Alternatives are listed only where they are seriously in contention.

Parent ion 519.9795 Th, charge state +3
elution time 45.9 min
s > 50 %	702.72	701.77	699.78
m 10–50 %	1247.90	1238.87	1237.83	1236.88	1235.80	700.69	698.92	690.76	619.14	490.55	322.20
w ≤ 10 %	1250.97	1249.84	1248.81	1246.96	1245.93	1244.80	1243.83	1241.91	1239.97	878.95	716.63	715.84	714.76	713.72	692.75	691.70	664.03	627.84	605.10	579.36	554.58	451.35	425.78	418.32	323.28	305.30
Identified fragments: 322.20 is y2 +FR, 451.35 is y3 +E, 579.36 is y4 +Q, 418.32 is b1 +(tmtpro)-L, 425.78 is b2++ +K(tmtpro), 490.55 is b3++ +E, 554.58 is b4++ +Q, 1236.88 is b5 +E, 619.14 is b5++, 692.75 is b6++ +F, 305.30 is y2-NH3, 1237.83 is b5 13C
Ranked matches: {"(tmtpro)-LK(tmtpro)EQEFR": "confident"}
PTMs: a TMTpro tag on the N-terminus and a TMTpro tag on K2 | Elemental formula: C58[13C]14H118N14[15N]4O19 | Error: -0.3 ppm | Bonds covered: 6 of 6 | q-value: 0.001 | From protein: Golgin subfamily A member 4 (GOLGA4, Q13439) | Protein positions: 2124-2130

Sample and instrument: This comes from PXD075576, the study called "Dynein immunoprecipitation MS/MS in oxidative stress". Organism(s): Homo sapiens. Peptides were produced with trypsin as the protease. Mass spectrometer: Orbitrap Eclipse. Fragmentation method: HCD. The fragment scans are low resolution (about ±0.5 m/z).